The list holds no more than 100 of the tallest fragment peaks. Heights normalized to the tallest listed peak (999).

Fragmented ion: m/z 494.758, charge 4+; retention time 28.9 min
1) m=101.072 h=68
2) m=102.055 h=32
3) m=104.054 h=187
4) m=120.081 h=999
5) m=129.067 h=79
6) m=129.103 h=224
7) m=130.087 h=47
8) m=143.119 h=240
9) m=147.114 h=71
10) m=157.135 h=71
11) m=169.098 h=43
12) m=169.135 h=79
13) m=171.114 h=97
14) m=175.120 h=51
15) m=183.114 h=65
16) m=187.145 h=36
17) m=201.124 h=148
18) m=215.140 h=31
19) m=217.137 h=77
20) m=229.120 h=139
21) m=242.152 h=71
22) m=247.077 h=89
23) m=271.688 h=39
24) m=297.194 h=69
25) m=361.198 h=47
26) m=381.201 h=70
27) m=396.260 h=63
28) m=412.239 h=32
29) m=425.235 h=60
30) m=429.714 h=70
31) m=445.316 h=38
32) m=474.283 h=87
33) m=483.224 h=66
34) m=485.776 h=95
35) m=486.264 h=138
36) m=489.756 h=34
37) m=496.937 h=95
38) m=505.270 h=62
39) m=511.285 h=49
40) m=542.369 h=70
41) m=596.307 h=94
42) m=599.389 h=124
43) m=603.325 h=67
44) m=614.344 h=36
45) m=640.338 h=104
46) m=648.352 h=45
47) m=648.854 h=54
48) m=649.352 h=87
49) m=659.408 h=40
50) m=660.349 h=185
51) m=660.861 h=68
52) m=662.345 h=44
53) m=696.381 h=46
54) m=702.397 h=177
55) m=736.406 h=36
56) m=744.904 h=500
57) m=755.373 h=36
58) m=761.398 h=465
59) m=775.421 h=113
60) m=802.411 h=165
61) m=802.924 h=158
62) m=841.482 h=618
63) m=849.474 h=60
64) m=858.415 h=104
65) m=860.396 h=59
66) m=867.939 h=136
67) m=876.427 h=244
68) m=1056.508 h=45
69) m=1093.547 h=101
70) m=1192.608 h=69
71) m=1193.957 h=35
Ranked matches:
* AGLMDPAKVDEFCGPGLKK [firm]
Cleavages seen: 15 of 18
Order not fixed by the main ion series: A1-G2, G16-K18
Interpreted peaks: 120.08 imm(F), 744.90 y14(2+), 143.12 internal GL-CO, 129.10 y1-H2O, 104.05 imm(M), 702.40 y7, 802.41 y15(2+), 867.94 y16(2+), 599.39 y6, 640.34 internal PAKVDE, 1093.55 y10, 171.11 internal GL, 496.94 y14(3+), 247.08 internal MD, 129.07 b2, 242.15 b3, 147.11 y1, 542.37 y5, 297.19 internal PAK, 1192.61 y11, 660.86 y12(2+), 101.07 a2, 396.26 internal PAKV, 849.47 y8, 425.24 y8(2+), 130.09 y1-NH3, 696.38 y13(2+), 169.10 internal PA, 271.69 y5(2+), 445.32 y4, 489.76 y9(2+), 102.06 imm(E)

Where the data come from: The sample originates from Desulfofundulus sp. TPOSR. The sample: strain: TPOSR (DSM 110707); genome: GCF_011393055.1; material: cells; treatment: lactate (20 mM) as electron donor; time: mid-exponential phase. Protein cleavage by trypsin. Acquired on Orbitrap Exploris 480 with HCD.